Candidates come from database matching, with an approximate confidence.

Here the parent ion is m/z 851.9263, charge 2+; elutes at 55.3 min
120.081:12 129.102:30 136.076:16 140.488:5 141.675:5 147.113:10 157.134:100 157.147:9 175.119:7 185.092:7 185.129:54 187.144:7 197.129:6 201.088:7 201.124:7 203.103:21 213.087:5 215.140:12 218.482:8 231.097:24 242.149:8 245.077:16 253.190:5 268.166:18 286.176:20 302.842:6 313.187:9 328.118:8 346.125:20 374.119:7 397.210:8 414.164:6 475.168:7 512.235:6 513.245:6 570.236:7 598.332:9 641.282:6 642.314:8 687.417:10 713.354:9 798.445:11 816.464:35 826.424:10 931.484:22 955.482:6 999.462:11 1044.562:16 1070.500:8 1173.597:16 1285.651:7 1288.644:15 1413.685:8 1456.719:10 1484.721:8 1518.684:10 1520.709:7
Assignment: ALTEDEIDERLQAIS [99%]
Precursor mass error: -2.4 ppm
Intensity explained: 67%
Bonds covered: 10 of 14
Observed mass: 1701.838 Da
Termini: one end was not made by the enzyme
Residues the ladder does not order: A1-L2, R10-Q12, I14-S15
Fragment ions: 687.417 = y6, 816.464 = y7, 931.484 = y8, 1044.562 = y9, 1173.597 = y10, 1288.644 = y11, 185.129 = b2, 286.176 = b3, 1413.685 = b12, 1484.721 = b13, 201.124 = y2-H2O, 798.445 = y7-H2O, 268.166 = b3-H2O, 397.210 = b4-H2O, 512.235 = b5-H2O, 641.282 = b6-H2O, 157.134 = a2, 187.144 = int(LT-CO), 197.129 = int(LT-H2O), 203.103 = int(TE-CO), 213.087 = int(TE-H2O), 215.140 = int(LT), 231.097 = int(TE), 242.149 = int(LQ), 245.077 = int(ED), 313.187 = int(LQA), 346.125 = int(TED), 374.119 = int(EDE), 475.168 = int(TEDE)

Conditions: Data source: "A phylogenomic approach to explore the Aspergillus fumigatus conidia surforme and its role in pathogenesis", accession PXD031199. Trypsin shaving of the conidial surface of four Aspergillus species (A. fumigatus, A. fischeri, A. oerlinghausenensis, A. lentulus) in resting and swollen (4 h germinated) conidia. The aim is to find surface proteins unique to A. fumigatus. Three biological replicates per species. Sample details: material: conidial surface peptides (trypsin shaving); medium: potato dextrose agar. Protein cleavage by trypsin. Spectra were acquired on Q Exactive HF.